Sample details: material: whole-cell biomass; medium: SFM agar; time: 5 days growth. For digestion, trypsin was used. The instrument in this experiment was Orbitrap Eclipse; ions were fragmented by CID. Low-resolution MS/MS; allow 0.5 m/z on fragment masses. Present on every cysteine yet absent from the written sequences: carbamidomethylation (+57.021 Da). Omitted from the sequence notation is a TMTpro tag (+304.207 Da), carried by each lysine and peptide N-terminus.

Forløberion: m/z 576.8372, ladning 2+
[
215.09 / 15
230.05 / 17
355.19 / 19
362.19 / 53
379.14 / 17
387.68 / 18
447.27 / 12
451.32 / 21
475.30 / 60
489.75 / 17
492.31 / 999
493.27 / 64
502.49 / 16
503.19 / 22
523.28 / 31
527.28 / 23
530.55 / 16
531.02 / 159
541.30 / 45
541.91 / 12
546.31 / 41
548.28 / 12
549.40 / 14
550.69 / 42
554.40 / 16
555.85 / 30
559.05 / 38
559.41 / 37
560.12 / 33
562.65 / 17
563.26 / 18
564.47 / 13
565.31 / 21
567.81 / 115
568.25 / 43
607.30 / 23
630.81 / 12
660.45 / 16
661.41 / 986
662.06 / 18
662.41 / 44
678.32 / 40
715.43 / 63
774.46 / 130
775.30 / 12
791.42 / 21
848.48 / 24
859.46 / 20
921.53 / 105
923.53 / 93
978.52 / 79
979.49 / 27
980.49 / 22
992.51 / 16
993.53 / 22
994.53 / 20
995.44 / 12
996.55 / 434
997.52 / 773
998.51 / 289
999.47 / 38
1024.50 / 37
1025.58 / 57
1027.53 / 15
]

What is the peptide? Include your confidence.
1. GLADLFGR (confident)

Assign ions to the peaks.
- 492.31: y4+
- 607.30: y5+
- 678.32: y6+
- 791.42: y7+
- 475.30: b2+
- 546.31: b3+
- 661.41: b4+
- 774.46: b5+
- 921.53: b6+
- 978.52: b7+
- 567.81: parent-H2O++
- 493.27: y4+ isotope
- 775.30: b5+ isotope
- 979.49: b7+ isotope

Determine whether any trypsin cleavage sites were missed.
No missed sites.

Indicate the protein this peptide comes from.
O-methyltransferase (KY5_6672c, A0A291QIR9), residues 312 to 319.

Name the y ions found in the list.
y4, y5, y6 and y7.

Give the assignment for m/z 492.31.
m/z 492.31 is due to y4+, that is, the last 4 residues (LFGR), charge 1+.